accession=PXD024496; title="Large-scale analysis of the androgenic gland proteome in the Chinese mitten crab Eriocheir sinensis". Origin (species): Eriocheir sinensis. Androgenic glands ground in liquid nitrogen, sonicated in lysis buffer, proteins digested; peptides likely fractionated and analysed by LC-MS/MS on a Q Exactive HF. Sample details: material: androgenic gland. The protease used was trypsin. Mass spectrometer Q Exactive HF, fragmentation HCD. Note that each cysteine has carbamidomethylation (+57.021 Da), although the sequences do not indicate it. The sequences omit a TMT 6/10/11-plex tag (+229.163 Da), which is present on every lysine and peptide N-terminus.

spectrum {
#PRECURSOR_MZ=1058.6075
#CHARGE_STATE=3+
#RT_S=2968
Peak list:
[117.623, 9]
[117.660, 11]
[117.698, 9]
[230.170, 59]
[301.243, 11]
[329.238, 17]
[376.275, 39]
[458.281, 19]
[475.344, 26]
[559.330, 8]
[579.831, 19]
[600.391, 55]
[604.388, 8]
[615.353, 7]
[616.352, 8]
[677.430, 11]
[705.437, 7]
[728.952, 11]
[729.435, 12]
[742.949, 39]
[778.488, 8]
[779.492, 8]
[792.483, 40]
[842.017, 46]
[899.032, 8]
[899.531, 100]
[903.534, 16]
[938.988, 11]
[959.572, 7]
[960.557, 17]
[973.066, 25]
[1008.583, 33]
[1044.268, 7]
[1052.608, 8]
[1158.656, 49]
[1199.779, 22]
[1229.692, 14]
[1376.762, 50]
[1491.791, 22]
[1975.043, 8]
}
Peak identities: 376.28 y1 +K; 475.34 y2 +V; 604.39 y3 +E; 705.44 y4 +T; 903.53 y6 +PT; 960.56 y7 +G; 1158.66 y9 +PT; 579.83 y9^2; 1229.69 y10 +A; 615.35 y10^2; 1376.76 y11 +F; 1491.79 y12 +N[+0.9840]; 1975.04 y17; 329.24 b1 +V; 458.28 b2 +E; 559.33 b3 +T; 616.35 b4 +G; 729.44 b5 +I; 1199.78 b7 +LK; 600.39 b7^2; 677.43 b9^2 +PG; 742.95 b10^2 +M; 792.48 b11^2 +V; 842.02 b12^2 +V; 899.53 b13^2 +N[+0.9840]; 973.07 b14^2 +F; 1008.58 b15^2 +A; 301.24 a1; 1052.61 precursor-H2O^3; 230.17 cleaved tag
Proposed sequence: VETGILKPGMVVN[+0.9840]FAPTGPTTEVK
Estimated confidence: 99%
Formula: C136[13C]12H244N29[15N]3O41S; Calculated mass: 3172.8026 Da; Share of listed intensity explained: 90%; Bond coverage: 19 of 23; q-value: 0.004; Protein match: Elongation factor 1-alpha (A0A2D1N515); Protein positions: 267-290; Observed mass: 3172.801 Da; Order not fixed by the main ion series: L6-K7, P8-G9, P16-T17, P19-T20